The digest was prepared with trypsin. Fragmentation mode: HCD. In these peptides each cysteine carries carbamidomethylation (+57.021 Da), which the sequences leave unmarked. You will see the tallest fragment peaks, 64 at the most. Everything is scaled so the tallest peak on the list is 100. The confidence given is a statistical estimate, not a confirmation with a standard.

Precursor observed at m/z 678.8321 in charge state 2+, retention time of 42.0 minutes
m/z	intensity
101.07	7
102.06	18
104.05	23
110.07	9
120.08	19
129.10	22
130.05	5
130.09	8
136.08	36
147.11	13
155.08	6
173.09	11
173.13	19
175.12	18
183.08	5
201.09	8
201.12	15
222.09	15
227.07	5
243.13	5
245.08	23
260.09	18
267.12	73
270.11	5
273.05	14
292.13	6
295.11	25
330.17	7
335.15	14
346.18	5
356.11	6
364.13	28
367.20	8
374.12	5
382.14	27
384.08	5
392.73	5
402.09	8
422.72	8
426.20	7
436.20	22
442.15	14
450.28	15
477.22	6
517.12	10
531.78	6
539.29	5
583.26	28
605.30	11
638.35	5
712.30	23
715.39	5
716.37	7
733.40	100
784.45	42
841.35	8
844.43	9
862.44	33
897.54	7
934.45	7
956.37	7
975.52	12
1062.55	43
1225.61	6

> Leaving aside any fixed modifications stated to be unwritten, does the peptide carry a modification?
No.

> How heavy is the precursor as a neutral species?
Using (m/z − 1.00728) × 2, the mass is 1355.650 Da.

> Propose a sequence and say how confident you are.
{"MYSIEPADRFK": "99%"}

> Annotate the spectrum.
{"147.11": "y1", "450.28": "y3", "733.40": "y6", "367.20": "y6++", "862.44": "y7", "975.52": "y8", "1062.55": "y9", "531.78": "y9++", "1225.61": "y10", "295.11": "b2", "382.14": "b3", "129.10": "y1-H2O", "130.09": "y1-NH3", "715.39": "y6-H2O", "716.37": "y6-NH3", "844.43": "y7-H2O", "422.72": "y7-H2O++", "364.13": "b3-H2O", "477.22": "b4-H2O", "267.12": "a2", "173.13": "int. SI-CO", "201.12": "int. SI", "243.13": "int. IE", "330.17": "int. SIE", "102.06": "imm E", "104.05": "imm M", "120.08": "imm F", "136.08": "imm Y"}

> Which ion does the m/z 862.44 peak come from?
At m/z 862.44 the ion is y7, which denotes the last 7 residues (EPADRFK), charge 1+.